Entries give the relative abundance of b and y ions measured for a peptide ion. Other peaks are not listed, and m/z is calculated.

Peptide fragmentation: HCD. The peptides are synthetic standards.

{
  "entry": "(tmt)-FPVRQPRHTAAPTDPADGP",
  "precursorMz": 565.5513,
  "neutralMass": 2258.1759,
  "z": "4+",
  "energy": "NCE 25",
  "peakList": [[116.07, 19, "y1"], [173.09, 25, "y2"], [288.12, 6, "y3"], [456.21, 3, "y5"], [497.62, 2, "b11^3+"], [563.66, 3, "b13^3+"], [602.00, 100, "b14^3+"], [634.35, 10, "b15^3+"], [658.03, 63, "b16^3+"], [696.37, 73, "b17^3+"], [715.38, 49, "b18^3+"], [902.49, 3, "b14^2+"]]
}

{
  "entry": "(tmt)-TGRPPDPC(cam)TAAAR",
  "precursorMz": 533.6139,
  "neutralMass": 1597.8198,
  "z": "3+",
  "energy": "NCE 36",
  "peakList": [[175.12, 11, "y1"], [272.67, 4, "b3^2+"], [331.22, 1, "b1"], [373.68, 3, "y7^2+"], [388.24, 2, "b2"], [427.24, 100, "b6^2+"], [489.28, 3, "y5"], [528.25, 3, "y10^2+"], [544.34, 1, "b3"], [606.31, 2, "b9^2+"], [634.81, 1, "y12^2+"], [641.82, 6, "b10^2+"], [649.31, 2, "y6"], [677.34, 9, "b11^2+"], [712.86, 4, "b12^2+"], [746.36, 67, "y7"], [853.47, 1, "b6"], [1055.49, 3, "y10"]]
}

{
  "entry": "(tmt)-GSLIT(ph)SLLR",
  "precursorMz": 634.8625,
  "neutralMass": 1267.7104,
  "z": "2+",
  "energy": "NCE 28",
  "peakList": [[175.12, 56, "y1"], [288.20, 15, "y2"], [374.22, 6, "b2"], [401.29, 8, "y3"], [487.31, 8, "b3"], [488.32, 100, "y4"], [600.39, 18, "b4"], [981.52, 6, "b7"], [982.53, 6, "y8"], [1094.61, 9, "b8"]]
}

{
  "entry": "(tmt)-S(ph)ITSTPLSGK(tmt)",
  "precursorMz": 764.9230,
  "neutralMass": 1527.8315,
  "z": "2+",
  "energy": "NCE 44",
  "peakList": [[376.28, 47, "y1"], [397.17, 39, "b1"], [433.30, 66, "y2"], [520.33, 92, "y3"], [633.41, 17, "y4"], [730.47, 100, "y5"], [831.51, 12, "y6"], [918.55, 8, "y7"], [1019.59, 8, "y8"]]
}

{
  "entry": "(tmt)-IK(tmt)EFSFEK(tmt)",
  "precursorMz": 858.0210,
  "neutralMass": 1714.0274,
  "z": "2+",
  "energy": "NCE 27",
  "peakList": [[343.25, 39, "b1"], [376.28, 100, "y1"], [505.32, 18, "y2"], [652.39, 13, "y3"], [686.90, 47, "y7^2+"], [700.51, 30, "b2"], [739.42, 24, "y4"], [829.55, 33, "b3"], [886.49, 42, "y5"], [1015.53, 27, "y6"], [1063.66, 14, "b5"], [1210.72, 10, "b6"], [1339.77, 26, "b7"], [1372.79, 18, "y7"]]
}

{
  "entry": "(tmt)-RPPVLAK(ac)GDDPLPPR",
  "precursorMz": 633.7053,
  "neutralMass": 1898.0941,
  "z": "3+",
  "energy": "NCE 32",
  "peakList": [[175.12, 4, "y1"], [272.17, 2, "y2"], [340.23, 2, "b4^2+"], [369.22, 11, "y3"], [386.27, 4, "b1"], [396.77, 4, "b5^2+"], [432.29, 3, "b6^2+"], [517.34, 7, "b7^2+"], [545.85, 2, "b8^2+"], [579.36, 76, "y5"], [603.36, 18, "b9^2+"], [660.37, 2, "y12^2+"], [660.88, 100, "b10^2+"], [694.39, 7, "y6"], [709.40, 3, "b11^2+"], [757.42, 1, "y14^2+"], [765.95, 5, "b12^2+"], [863.57, 2, "b6"], [866.44, 4, "y8"], [1036.54, 2, "y9"]]
}

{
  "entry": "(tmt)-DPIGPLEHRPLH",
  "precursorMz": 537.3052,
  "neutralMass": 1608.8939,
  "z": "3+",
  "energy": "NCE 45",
  "peakList": [[156.08, 59, "y1"], [269.16, 7, "y2"], [330.19, 4, "y5^2+"], [345.20, 100, "b1"], [366.21, 12, "y3"], [442.25, 46, "b2"], [522.31, 20, "y4"], [555.33, 17, "b3"], [612.36, 61, "b4"], [659.37, 18, "y5"], [671.38, 1, "b10^2+"], [709.41, 2, "b5"], [788.42, 9, "y6"], [822.49, 3, "b6"], [901.50, 9, "y7"], [951.53, 3, "b7"], [998.55, 4, "y8"], [1055.57, 5, "y9"]]
}

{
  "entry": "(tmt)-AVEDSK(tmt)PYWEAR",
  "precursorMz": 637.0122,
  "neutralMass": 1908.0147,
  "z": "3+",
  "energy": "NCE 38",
  "peakList": [[175.12, 47, "y1"], [246.16, 100, "y2"], [301.21, 27, "b1"], [375.20, 4, "y3"], [400.28, 16, "b2"], [529.32, 12, "b3"], [544.82, 52, "b6^2+"], [561.28, 6, "y4"], [589.83, 3, "y7^2+"], [593.35, 4, "b7^2+"], [633.35, 63, "y8^2+"], [644.35, 51, "b4"], [674.88, 24, "b8^2+"], [690.86, 7, "y9^2+"], [724.34, 3, "y5"], [731.38, 4, "b5"], [755.38, 5, "y10^2+"], [767.92, 12, "b9^2+"], [804.91, 9, "y11^2+"], [821.39, 23, "y6"], [832.44, 25, "b10^2+"], [867.96, 13, "b11^2+"], [1265.68, 1, "y8"], [1509.75, 2, "y10"]]
}

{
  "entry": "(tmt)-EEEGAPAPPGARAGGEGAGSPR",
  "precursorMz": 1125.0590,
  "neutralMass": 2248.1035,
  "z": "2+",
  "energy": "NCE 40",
  "peakList": [[175.12, 21, "y1"], [272.17, 25, "y2"], [359.20, 35, "y3"], [416.23, 6, "y4"], [488.26, 30, "b2"], [544.28, 44, "y6"], [617.30, 47, "b3"], [668.84, 23, "y15^2+"], [673.33, 7, "y7"], [674.32, 83, "b4"], [745.36, 100, "b5"], [752.88, 15, "y17^2+"], [787.37, 14, "y9"], [788.40, 11, "y18^2+"], [816.91, 41, "y19^2+"], [842.41, 25, "b6"], [858.41, 20, "y10"], [881.43, 20, "y20^2+"], [881.93, 12, "b17^2+"], [913.45, 60, "b7"], [917.45, 7, "b18^2+"], [945.96, 28, "y21^2+"], [989.48, 7, "b20^2+"], [1038.00, 10, "b21^2+"], [1107.55, 11, "b9"], [1336.67, 9, "y15"], [1462.75, 9, "b13"], [1504.76, 6, "y17"]]
}

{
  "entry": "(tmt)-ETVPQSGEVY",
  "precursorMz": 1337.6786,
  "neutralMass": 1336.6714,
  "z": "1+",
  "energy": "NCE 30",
  "peakList": [[281.15, 2, "y2"], [359.21, 19, "b1"], [460.26, 69, "b2"], [554.25, 2, "y5"], [559.33, 100, "b3"], [656.38, 3, "b4"], [779.36, 29, "y7"], [784.44, 13, "b5"], [871.47, 6, "b6"], [878.43, 1, "y8"], [928.49, 3, "b7"], [1057.54, 14, "b8"], [1156.60, 6, "b9"]]
}